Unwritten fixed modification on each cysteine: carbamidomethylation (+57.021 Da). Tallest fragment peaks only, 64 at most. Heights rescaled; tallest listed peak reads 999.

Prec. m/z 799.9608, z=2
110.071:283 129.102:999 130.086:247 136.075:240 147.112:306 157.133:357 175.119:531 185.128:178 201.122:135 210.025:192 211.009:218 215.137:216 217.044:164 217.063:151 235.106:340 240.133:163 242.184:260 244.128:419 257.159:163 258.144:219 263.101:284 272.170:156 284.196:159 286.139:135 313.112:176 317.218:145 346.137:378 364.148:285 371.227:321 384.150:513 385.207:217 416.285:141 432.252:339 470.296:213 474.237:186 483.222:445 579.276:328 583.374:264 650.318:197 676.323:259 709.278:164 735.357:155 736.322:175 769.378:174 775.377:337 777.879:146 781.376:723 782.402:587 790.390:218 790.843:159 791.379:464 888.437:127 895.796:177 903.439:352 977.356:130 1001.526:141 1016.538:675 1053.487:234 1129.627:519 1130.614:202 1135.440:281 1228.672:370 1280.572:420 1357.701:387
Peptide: LKEVLLQVEDERK
Chance of being right: 99%
PTMs: none
Chemical formula: C70H123N19O23
Calculated mass: 1597.9039 Da
Precursor error: +2.0 ppm
Bond coverage: 9 of 12
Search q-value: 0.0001
Organism: Mus musculus
Neutral mass: 1597.907 Da
Residues whose order the peaks leave open: L1-K2, E9-D10, E11-R12
Annotation: [(129.102, "y1-H2O+"), (130.086, "y1-NH3+"), (147.112, "y1+"), (242.184, "b2+"), (371.227, "b3+"), (432.252, "y3+"), (470.296, "b4+"), (583.374, "b5+"), (676.323, "y5+"), (775.377, "y6+"), (903.439, "y7+"), (1016.538, "y8+"), (1129.627, "y9+"), (1228.672, "y10+"), (1357.701, "y11+")]

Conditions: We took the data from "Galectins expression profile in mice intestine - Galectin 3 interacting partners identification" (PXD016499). Biological source: Mus musculus. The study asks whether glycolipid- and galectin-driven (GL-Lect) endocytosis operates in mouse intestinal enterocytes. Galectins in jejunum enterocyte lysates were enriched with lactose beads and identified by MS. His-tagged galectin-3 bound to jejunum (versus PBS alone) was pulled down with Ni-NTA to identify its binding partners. Conditions of this sample: strain: C57BL/6; material: jejunum enterocytes. Peptides were generated by digestion with trypsin. Fragmentation = HCD.